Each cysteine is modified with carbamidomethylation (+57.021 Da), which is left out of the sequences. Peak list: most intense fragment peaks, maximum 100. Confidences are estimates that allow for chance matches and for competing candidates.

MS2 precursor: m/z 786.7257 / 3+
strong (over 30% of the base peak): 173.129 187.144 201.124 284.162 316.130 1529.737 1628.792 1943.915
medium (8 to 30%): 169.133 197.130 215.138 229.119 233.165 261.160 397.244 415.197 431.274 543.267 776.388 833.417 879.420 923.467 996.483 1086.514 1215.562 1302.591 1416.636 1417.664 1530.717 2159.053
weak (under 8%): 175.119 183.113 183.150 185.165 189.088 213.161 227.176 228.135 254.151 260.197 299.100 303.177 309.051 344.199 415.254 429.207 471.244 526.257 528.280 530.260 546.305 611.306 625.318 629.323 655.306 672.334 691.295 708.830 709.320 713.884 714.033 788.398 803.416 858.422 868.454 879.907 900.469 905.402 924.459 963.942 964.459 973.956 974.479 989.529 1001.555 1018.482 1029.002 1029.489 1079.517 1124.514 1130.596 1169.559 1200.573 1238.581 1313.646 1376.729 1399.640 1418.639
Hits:
  TVTIWEVINSEYFTEDQRK	secure
Calculated mass: 2357.1539 Da; Explained intensity: 68%; Bond coverage: 14 of 18; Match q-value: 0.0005; Protein's organism: Danio rerio; Residues whose order the peaks leave open: T1-V2, T14-E15, Q17-K19
Matched peaks:
431.27,y3 +QRK
546.31,y4 +D
776.39,y6 +TE
923.47,y7 +F
1086.51,y8 +Y
1215.56,y9 +E
1302.59,y10 +S
1416.64,y11 +N
708.83,y11++
1529.74,y12 +I
1628.79,y13 +V
879.42,y14++ +E
1943.92,y15 +W
1029.00,y16++ +I
1079.52,y17++ +T
201.12,b2 +TV
415.25,b4 +TI
528.28,y4-H2O
963.94,y15-NH3++
183.11,b2-H2O
284.16,b3-H2O
397.24,b4-H2O
173.13,a2
185.17,VI-CO internal
187.14,TI-CO internal
197.13,TI-H2O internal
213.16,VI internal
215.14,TI internal
228.14,IN internal
229.12,EV internal
316.13,WE internal
415.20,WEV internal
530.26,TIWE internal

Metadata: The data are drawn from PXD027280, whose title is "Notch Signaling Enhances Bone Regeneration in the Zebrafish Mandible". organism=Danio rerio. Recorded for this sample: material: regenerating mandible tissue. The peptides result from digestion with trypsin. Instrument | Q Exactive HF. The peak lists were processed by MaxQuant, which moves fragments of known charge to their 1+ m/z.